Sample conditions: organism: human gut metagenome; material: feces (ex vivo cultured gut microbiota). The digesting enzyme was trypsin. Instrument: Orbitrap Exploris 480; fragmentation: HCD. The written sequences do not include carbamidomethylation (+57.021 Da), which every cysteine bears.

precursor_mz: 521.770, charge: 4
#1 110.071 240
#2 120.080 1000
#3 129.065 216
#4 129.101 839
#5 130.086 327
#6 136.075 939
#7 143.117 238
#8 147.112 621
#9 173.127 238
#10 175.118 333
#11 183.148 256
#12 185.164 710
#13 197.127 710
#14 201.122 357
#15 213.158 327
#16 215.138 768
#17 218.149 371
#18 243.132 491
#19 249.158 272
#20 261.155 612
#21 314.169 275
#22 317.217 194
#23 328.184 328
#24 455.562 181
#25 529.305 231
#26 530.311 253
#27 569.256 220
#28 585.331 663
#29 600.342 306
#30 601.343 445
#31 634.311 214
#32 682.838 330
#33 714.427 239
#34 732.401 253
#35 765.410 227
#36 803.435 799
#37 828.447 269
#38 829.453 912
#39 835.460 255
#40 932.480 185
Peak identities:
| m/z | ion |
|---|---|
| 120.080 | imm. F |
| 129.101 | y1-H2O |
| 803.435 | y7-NH3 |
| 215.138 | a2 |
| 147.112 | y1 |
| 243.132 | b2 |
| 218.149 | y2 |
| 201.122 | y2-NH3 |
| 130.086 | y1-NH3 |
| 110.071 | imm. H |
| 317.217 | y3 |
Suggested sequence: EIQPDGSRHPFDQFIVAK (confidence 0.60) or something unlisted (confidence 0.40)
Measured neutral mass: 2083.051 Da